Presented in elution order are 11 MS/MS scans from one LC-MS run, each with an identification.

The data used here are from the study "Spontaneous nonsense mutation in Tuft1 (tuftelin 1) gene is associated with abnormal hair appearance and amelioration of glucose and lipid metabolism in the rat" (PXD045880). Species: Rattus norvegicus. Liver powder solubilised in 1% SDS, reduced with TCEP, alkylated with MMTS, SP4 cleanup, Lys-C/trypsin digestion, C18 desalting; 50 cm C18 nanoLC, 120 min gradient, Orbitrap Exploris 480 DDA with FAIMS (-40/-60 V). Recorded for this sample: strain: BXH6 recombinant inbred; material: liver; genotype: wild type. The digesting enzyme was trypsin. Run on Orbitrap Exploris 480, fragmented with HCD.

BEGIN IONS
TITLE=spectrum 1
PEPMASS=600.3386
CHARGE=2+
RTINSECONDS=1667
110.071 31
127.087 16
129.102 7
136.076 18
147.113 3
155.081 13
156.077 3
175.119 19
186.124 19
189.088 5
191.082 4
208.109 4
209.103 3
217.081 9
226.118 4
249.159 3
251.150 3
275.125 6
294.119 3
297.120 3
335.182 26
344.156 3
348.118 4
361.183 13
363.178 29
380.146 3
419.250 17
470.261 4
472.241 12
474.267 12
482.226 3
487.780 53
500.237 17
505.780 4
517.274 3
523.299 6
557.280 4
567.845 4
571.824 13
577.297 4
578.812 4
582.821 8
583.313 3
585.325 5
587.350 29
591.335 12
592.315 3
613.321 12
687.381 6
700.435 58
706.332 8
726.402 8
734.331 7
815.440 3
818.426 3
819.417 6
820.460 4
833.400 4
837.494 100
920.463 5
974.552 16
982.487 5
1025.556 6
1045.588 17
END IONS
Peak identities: y1 +R = 175.119 | y3 +GE = 361.183 | y4 +L = 474.267 | y5 +L = 587.350 | y6 +L = 700.435 | y7 +H = 837.494 | y7(2+) = 419.250 | y8 +H = 974.552 | y8(2+) = 487.780 | y9 +A = 1045.588 | y9(2+) = 523.299 | y10(2+) +P = 571.824 | b2 +GP = 155.081 | b3 +A = 226.118 | b4 +H = 363.178 | b5 +H = 500.237 | b6 +L = 613.321 | b7 +L = 726.402 | b10 +LGE = 1025.556 | y3-NH3 = 344.156 | y7-NH3 = 820.460 | b3-H2O = 208.109 | b5-H2O = 482.226 | a2 = 127.087 | a4 = 335.182 | a5 = 472.241 | a6 = 585.325 | precursor-H2O(2+) = 591.335 | internal AH = 209.103 | internal HL = 251.150 | internal HH = 275.125 | imm(H) = 110.071
Leading candidate: GPAHHLLLGER
Conf.: 99%
Could also be: none

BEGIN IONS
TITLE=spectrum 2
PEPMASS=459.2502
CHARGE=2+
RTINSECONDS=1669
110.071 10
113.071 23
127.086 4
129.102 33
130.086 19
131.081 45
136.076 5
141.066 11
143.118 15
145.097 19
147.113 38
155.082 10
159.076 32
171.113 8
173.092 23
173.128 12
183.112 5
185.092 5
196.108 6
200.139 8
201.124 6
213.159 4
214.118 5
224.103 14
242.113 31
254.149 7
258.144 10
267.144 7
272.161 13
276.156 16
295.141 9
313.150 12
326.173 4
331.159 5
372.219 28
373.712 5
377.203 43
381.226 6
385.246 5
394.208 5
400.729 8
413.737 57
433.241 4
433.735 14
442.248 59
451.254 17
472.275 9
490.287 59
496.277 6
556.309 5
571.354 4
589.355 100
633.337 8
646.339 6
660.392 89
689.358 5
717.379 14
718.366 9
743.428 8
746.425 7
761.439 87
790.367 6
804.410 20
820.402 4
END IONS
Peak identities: y1 +K = 147.113 | y2 +E = 276.156 | y5 +LQE = 646.339 | y6 +A = 717.379 | y7 +S = 804.410 | b2 +LS = 201.124 | b3 +A = 272.161 | b4 +L = 385.246 | y1-H2O = 129.102 | y1-NH3 = 130.086 | y2-H2O = 258.144 | b2-H2O = 183.112 | b3-H2O = 254.149 | b5-NH3 = 496.277 | a2 = 173.128
Leading candidate: LSALQEEK
Conf.: 99%
Could also be: none

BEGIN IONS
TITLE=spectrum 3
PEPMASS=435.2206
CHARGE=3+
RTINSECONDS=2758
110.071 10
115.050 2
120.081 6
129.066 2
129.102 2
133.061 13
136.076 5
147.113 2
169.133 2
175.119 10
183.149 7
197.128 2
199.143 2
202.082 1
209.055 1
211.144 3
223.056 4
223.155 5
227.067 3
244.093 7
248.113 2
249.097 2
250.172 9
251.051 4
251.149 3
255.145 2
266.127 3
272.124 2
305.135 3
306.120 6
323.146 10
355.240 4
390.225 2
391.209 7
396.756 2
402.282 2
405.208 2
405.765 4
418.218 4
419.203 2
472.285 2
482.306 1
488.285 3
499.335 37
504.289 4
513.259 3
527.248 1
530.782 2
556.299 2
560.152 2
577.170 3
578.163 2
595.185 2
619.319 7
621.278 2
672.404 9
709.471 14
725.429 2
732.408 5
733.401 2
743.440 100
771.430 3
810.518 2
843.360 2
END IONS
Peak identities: y1 +R = 175.119 | y3 +VK = 402.282 | y4 +P = 499.335 | y4(2+) = 250.172 | y6 +PI = 709.471 | y6(2+) = 355.240 | y7 +T = 810.518 | y7(2+) = 405.765 | y9(2+) +TC[Methylthio] = 530.782 | b2 +DQ = 244.093 | b5 +TC[Methylthio]T = 595.185 | y4-NH3 = 482.306 | y7-H2O(2+) = 396.756 | b2-NH3 = 227.067 | b5-H2O = 577.170 | b5-NH3 = 578.163
Leading candidate: DQTC[Methylthio]TPIPVKR
Conf.: 99%
Could also be: none

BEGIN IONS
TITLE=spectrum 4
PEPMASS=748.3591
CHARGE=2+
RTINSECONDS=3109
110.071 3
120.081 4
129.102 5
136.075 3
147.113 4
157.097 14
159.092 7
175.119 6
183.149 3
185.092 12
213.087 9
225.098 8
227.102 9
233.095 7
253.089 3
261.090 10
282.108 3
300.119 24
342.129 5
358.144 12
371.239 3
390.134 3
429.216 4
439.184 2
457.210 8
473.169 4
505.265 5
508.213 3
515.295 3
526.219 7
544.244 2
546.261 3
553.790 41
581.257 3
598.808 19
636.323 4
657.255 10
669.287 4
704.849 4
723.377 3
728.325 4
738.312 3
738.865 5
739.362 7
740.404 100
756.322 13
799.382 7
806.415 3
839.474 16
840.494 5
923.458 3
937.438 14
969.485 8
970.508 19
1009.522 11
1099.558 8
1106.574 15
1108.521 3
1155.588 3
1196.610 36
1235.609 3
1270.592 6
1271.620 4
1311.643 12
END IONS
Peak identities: y1 +R = 175.119 | y3 +PV = 371.239 | y5 +GS = 515.295 | y7 +PQ = 740.404 | y8 +V = 839.474 | y9 +M = 970.508 | y10 +E = 1099.558 | y11 +P = 1196.610 | y11(2+) = 598.808 | y12 +D = 1311.643 | y13(2+) +P = 704.849 | b2 +SP = 185.092 | b3 +D = 300.119 | b5 +PE = 526.219 | b6 +M = 657.255 | b7 +V = 756.322 | y7-NH3 = 723.377 | b3-H2O = 282.108 | b7-H2O = 738.312 | a2 = 157.097 | a7 = 728.325 | precursor-H2O(2+) = 739.362 | internal PD = 213.087 | internal PE = 227.102 | internal EM-CO = 233.095 | internal EM = 261.090 | internal DPE = 342.129 | internal PEM = 358.144 | internal PDPE = 439.184 | internal PEMV = 457.210 | internal DPEM = 473.169 | internal PDPEMV = 669.287
Leading candidate: SPDPEMVPQGSPVR
Conf.: 90%
Could also be: none

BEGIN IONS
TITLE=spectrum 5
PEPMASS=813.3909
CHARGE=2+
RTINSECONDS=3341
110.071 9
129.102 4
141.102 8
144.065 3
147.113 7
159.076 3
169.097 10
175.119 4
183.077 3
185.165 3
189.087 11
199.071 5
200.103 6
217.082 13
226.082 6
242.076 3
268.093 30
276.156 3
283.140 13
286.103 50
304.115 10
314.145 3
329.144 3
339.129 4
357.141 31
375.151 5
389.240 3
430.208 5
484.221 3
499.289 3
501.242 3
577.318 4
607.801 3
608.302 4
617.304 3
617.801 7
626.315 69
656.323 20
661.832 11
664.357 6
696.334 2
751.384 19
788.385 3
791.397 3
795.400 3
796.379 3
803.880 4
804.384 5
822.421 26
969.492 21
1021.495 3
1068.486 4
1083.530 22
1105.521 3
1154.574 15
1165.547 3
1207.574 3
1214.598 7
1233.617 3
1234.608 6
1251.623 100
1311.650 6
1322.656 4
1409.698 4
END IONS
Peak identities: y1 +K = 147.113 | y2 +E = 276.156 | y3 +L = 389.240 | y5 +ST = 577.318 | y6 +S = 664.357 | y7 +S = 751.384 | y8 +A = 822.421 | y9 +F = 969.492 | y10 +N = 1083.530 | y11 +A = 1154.574 | y12 +P = 1251.623 | y12(2+) = 626.315 | y13 +A = 1322.656 | y13(2+) = 661.832 | y14 +S = 1409.698 | b2 +DT = 217.082 | b3 +S = 304.115 | b4 +A = 375.151 | y1-H2O = 129.102 | y12-H2O = 1233.617 | y12-NH3 = 1234.608 | y12-H2O(2+) = 617.304 | y12-NH3(2+) = 617.801 | b2-H2O = 199.071 | b3-H2O = 286.103 | b4-H2O = 357.141 | a2 = 189.087 | precursor-H2O(2+) = 804.384 | internal AP-CO = 141.102 | internal SA = 159.076 | internal AP = 169.097 | internal PAN = 283.140 | internal PANF = 430.208 | internal PANFA = 501.242
Leading candidate: DTSAPANFASSSTLEK
Conf.: 99%
Could also be: none

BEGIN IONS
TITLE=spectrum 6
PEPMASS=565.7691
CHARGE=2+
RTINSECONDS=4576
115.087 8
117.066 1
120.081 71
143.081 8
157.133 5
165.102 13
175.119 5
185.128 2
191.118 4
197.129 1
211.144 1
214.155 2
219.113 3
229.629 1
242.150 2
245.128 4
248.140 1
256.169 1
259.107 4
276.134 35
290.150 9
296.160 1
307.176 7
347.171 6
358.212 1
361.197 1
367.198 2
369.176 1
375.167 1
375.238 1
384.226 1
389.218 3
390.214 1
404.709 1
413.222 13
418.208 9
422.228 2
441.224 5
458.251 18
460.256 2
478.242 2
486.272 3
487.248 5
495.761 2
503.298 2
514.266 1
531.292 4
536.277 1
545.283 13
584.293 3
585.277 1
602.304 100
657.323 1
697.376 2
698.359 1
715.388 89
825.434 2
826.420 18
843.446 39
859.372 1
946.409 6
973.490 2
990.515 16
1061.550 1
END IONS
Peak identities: y1 +R = 175.119 | y5 = 657.323 | y7 +SD = 859.372 | y8 +S = 946.409 | b2 +AI = 185.128 | y3-H2O = 361.197 | a2 = 157.133 | imm(F) = 120.081
Leading candidate: AISSDMFFGR
Conf.: 90%
Could also be: none

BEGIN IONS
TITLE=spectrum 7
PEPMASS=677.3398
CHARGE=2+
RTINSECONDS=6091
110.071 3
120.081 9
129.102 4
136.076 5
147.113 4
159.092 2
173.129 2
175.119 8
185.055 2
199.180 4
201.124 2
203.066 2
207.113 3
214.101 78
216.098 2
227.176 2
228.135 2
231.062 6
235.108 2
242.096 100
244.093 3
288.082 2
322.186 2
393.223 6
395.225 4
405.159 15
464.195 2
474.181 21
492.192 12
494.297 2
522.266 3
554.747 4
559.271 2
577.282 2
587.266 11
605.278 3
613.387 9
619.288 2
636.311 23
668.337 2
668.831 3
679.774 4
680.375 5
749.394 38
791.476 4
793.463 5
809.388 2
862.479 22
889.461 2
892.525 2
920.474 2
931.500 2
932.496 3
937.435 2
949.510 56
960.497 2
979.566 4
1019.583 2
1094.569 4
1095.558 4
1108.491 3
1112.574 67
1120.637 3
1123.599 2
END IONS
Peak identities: y1 +K = 147.113 | y3 +TF = 395.225 | y4 +V = 494.297 | y5 +W = 680.375 | y6 +I = 793.463 | y7 +V = 892.525 | y8 +S = 979.566 | y10 +GS = 1123.599 | b2 +DD = 231.062 | b3 +G = 288.082 | y1-H2O = 129.102 | a2 = 203.066 | precursor-H2O(2+) = 668.337 | precursor-NH3(2+) = 668.831 | imm(F) = 120.081 | imm(W) = 159.092
Leading candidate: DDGSSVIWVTFK
Conf.: 90%
Could also be: none

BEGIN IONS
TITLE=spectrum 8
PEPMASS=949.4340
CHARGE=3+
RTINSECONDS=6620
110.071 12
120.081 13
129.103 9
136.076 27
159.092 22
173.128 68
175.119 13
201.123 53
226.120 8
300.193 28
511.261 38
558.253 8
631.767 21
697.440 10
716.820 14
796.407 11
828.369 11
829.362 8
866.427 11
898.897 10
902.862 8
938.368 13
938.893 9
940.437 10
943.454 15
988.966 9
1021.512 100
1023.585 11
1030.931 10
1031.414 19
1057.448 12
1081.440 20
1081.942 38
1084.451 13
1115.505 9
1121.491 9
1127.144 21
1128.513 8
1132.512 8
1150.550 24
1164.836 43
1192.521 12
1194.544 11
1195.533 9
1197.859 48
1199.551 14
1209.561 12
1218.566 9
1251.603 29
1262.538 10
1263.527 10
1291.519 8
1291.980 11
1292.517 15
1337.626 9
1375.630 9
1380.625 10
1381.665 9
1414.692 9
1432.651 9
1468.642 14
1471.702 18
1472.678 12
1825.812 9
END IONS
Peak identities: y1 +R = 175.119 | y6 = 796.407 | y8 +PQ = 1021.512 | y8(2+) = 511.261 | y9 +E = 1150.550 | y10 +T = 1251.603 | y11 +Y = 1414.692 | y12 +G = 1471.702 | y14(2+) +M[Oxidation]L = 866.427 | b9 = 1115.505 | b9(2+) = 558.253 | b10 +M[Oxidation] = 1262.538 | b10(2+) = 631.767 | b11 +L = 1375.630 | b12 +G = 1432.651 | b12(2+) = 716.820 | b15 +YTE = 1825.812 | a2 = 201.123 | precursor-H2O(3+) = 943.454 | internal PQ = 226.120 | imm(H) = 110.071 | imm(F) = 120.081 | imm(Y) = 136.076 | imm(W) = 159.092
Leading candidate: LDWSHNFTNM[Oxidation]LGYTEPQFTELMR
Conf.: 90%
Could also be: none

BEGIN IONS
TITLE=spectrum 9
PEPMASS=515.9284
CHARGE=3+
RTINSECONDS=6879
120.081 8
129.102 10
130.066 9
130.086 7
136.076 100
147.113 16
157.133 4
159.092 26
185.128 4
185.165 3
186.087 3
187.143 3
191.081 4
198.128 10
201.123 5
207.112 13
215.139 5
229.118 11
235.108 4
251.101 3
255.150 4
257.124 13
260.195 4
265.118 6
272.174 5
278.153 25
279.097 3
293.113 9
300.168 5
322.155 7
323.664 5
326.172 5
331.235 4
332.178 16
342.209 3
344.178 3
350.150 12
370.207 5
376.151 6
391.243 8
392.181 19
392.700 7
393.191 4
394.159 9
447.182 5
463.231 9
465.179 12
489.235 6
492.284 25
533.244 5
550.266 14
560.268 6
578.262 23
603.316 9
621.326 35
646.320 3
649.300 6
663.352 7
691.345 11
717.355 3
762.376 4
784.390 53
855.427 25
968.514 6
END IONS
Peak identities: y1 +K = 147.113 | y2 +M = 278.153 | y4 +TI = 492.284 | y5 +E = 621.326 | y6 +Y = 784.390 | y6(2+) = 392.700 | y7 +A = 855.427 | y8 +L = 968.514 | b2 +LD = 229.118 | b3 +Y = 392.181 | b4 +W = 578.262 | b5 +L = 691.345 | b6 +A = 762.376 | y1-H2O = 129.102 | y1-NH3 = 130.086 | y5-H2O = 603.316 | a2 = 201.123 | a4 = 550.266 | a5 = 663.352 | internal LA-CO = 157.133 | internal LA = 185.128 | internal TI-CO = 187.143 | internal AY-CO = 207.112 | internal TI = 215.139 | internal AY = 235.108 | internal DY-CO = 251.101 | internal YE-CO = 265.118 | internal WL-CO = 272.174 | internal DY = 279.097 | internal YE = 293.113 | internal WL = 300.168 | internal YW-CO = 322.155 | internal ETI-H2O = 326.172 | internal ETI = 344.178 | internal YW = 350.150 | internal YET-H2O = 376.151 | internal YET = 394.159 | internal YWL = 463.231 | internal DYW = 465.179 | imm(Y) = 136.076 | imm(W) = 159.092
Leading candidate: LDYWLAYETIMK
Conf.: 99%
Could also be: none

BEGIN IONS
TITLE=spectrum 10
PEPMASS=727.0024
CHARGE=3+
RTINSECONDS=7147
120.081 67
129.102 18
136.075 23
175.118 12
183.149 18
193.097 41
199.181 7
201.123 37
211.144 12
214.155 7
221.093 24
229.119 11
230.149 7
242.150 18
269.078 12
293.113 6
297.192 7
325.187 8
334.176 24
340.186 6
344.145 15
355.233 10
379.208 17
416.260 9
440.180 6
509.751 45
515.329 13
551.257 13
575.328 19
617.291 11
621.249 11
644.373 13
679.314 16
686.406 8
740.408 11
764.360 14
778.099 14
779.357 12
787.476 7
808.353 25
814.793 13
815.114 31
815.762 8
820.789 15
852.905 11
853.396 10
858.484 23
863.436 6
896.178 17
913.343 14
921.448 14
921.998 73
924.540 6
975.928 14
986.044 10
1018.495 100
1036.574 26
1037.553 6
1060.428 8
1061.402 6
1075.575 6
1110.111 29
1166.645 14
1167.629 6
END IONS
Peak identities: y1 +R = 175.118 | y5 = 575.328 | y7 +LV = 787.476 | y8 +H = 924.540 | y13(2+) = 779.357 | y16(2+) +DMF = 975.928 | b2 +DI = 229.119 | b3 +D = 344.145 | a2 = 201.123 | imm(F) = 120.081
Leading candidate: DIDMFSMC[Methylthio]EHHLVPFVGR
Conf.: 90%
Could also be: none

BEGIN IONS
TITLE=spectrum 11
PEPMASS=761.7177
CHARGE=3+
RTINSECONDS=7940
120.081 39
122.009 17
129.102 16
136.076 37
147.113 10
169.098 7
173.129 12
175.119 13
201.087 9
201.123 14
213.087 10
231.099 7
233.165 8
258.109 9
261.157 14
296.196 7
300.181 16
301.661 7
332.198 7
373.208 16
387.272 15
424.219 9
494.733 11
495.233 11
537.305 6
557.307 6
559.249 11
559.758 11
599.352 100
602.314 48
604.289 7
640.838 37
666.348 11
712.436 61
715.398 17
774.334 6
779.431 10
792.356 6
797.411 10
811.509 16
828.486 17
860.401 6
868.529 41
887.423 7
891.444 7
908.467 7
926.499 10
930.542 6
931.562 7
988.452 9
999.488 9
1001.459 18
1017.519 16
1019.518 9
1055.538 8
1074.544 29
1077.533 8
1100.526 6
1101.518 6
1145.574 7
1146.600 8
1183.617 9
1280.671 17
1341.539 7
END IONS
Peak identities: y1 +K = 147.113 | y2 +N = 261.157 | y3 +Y = 424.219 | y4 +I = 537.305 | y5 +E = 666.348 | y6 +L = 779.431 | y7 +F = 926.499 | y8 +E = 1055.538 | y9 +Q = 1183.617 | b2 +AP = 169.098 | b10 = 1001.459 | b11 +V = 1100.526 | y1-H2O = 129.102 | y17-H2O(2+) = 999.488 | imm(F) = 120.081 | imm(Y) = 136.076
Leading candidate: APVIMGSTEDVQEFLEIYNK
Conf.: 99%
Could also be: none
Probable co-eluting peptide: LSLQNC[Methylthio]SLTEAGC[Methylthio]GVLPDVLR (3+, m/z 760.71): y1 = 175.119 | b2 = 201.123 | y3 = 387.272 | y5 = 599.352 | y6 = 712.436 | y7 = 811.509 | y8 = 868.529 | y9 = 1017.519 | y10 = 1074.544